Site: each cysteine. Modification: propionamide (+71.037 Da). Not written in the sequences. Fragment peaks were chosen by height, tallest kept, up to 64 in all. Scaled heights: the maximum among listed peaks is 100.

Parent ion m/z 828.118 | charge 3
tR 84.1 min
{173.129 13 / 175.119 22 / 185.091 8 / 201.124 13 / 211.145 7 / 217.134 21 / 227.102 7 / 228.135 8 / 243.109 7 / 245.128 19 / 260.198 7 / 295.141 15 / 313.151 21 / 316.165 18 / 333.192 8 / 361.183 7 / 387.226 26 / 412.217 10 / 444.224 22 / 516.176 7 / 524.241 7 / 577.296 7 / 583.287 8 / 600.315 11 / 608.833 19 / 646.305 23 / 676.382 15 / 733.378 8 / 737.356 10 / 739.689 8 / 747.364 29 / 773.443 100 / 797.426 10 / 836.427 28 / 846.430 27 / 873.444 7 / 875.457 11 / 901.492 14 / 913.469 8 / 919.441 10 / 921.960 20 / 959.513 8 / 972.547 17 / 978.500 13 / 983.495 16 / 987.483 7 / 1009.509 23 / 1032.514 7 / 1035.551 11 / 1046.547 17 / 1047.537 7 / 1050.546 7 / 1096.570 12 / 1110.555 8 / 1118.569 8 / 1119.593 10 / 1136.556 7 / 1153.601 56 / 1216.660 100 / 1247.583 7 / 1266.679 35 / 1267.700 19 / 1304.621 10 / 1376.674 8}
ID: GTDHLVNVFLGIPFAQPPLGPHR
Confidence: 99%
Runners-up: n/a
PTMs: none
Chemical formula: C116H176N32O29
Intensity explained: 57%
Bond coverage: 13 of 22
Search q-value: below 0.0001
Source protein: Carboxylic ester hydrolase (CES3, F1MI11)
Residues the ladder does not order: G1-L5, V6-N7, P18-H22
Labelled peaks: {"y11": 1216.660, "y7": 773.443, "b11": 1153.601, "b12": 1266.679, "b8": 836.427, "y7^2+": 387.226, "y1": 175.119, "int. PFAQ": 444.224, "int. PF-CO": 217.134, "int. PF": 245.128, "y11^2+": 608.833, "int. PFA": 316.165, "y9": 972.547, "b9": 983.495, "y6": 676.382, "y8": 901.492, "b10": 1096.570, "y11-NH3^2+": 600.315, "b7": 737.356, "y10": 1119.593, "b11^2+": 577.296, "b5": 524.241, "int. IP": 211.145, "b11-NH3": 1136.556}

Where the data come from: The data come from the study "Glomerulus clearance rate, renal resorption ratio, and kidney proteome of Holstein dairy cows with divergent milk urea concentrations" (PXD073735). The sample was prepared from Bos taurus. The protease here was trypsin. Instrument = Q Exactive HF.